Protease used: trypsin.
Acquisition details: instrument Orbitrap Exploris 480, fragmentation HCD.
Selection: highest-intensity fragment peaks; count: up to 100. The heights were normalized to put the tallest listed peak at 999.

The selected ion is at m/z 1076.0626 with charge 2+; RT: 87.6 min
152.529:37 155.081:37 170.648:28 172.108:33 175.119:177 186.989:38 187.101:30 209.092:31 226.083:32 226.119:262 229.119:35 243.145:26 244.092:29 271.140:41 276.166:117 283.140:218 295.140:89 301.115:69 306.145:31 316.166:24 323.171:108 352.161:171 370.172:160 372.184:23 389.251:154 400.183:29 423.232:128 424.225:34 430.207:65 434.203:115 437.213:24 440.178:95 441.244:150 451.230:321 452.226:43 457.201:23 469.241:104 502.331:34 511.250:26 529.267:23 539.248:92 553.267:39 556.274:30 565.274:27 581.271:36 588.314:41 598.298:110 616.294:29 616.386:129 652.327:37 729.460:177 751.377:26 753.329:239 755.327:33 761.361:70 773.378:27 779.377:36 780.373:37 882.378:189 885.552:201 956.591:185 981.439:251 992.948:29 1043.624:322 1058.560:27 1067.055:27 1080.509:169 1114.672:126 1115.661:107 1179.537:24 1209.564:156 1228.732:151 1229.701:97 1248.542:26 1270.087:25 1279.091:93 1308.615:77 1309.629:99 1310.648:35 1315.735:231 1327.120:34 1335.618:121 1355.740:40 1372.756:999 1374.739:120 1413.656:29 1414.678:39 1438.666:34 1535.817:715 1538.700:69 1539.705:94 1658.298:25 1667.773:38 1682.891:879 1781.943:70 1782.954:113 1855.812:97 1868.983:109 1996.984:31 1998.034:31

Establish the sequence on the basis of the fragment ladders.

Precursor at m/z 1076.0626 and 2+, hence neutral mass 2150.111 Da.

y series, reading in from the C-terminus, initial value water plus a proton (19.018):
y1 175.119: +156.101 = R
y2 276.166: +101.047 = T
y3 389.251: +113.085 = L/I
y4 502.331: +113.080 = L/I
y5 616.386: +114.055 = N
y6 729.460: +113.074 = L/I
y? 885.552: +156.092 = perhaps R, or G + V (order unknown)
y? 956.591: +71.039 = A
y? 1043.624: +87.033 = S
y? 1315.735: +272.111 = a gap, not read here
y? 1372.756: +57.021 = G
y? 1535.817: +163.061 = Y
y? 1682.891: +147.074 = F
y? 1781.943: +99.052 = V
y? 1868.983: +87.040 = S
Gap from the last y ion to MH+: 282.13 = a gap, not read here

b series from the N-terminal end, starting value H+ (1.007):
b2 155.081: +154.074 = perhaps G + P (order unknown)
b3 283.140: +128.059 = Q
b4 370.172: +87.032 = S
b5 469.241: +99.069 = V
b7 779.377: +310.136 = perhaps F + Y (order unknown)

These steps get as far as [154.074 Da]QSVFYG[272.111 Da]SA[156.092 Da]LNLLTR, leaving the gaps open. L = Leu or Ile.

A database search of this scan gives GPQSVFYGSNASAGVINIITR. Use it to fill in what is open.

- GP: calculated 154.074, observed 154.074
- SNA: calculated 272.112, observed 272.111
- GV: calculated 156.090, observed 156.092
The peptide's calculated mass is 2150.112 Da.

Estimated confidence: confident, 99%
What each peak is: b2 (155.081); y1 (175.119); internal PQ (226.119); y2 (276.166); b3 (283.140); b4-H2O (352.161); b4 (370.172); y3 (389.251); a5 (441.244); b5-H2O (451.230); b5 (469.241); y4 (502.331); b6-H2O (598.298); y5 (616.386); y6 (729.460); a7 (751.377); b7-H2O (761.361); b7 (779.377); y8 (885.552); y9 (956.591); y10 (1043.624); precursor-H2O^2 (1067.055); y13 (1315.735); y14-NH3 (1355.740); y14 (1372.756); y15 (1535.817); y16 (1682.891); y17 (1781.943); y17 13C (1782.954); y18 (1868.983)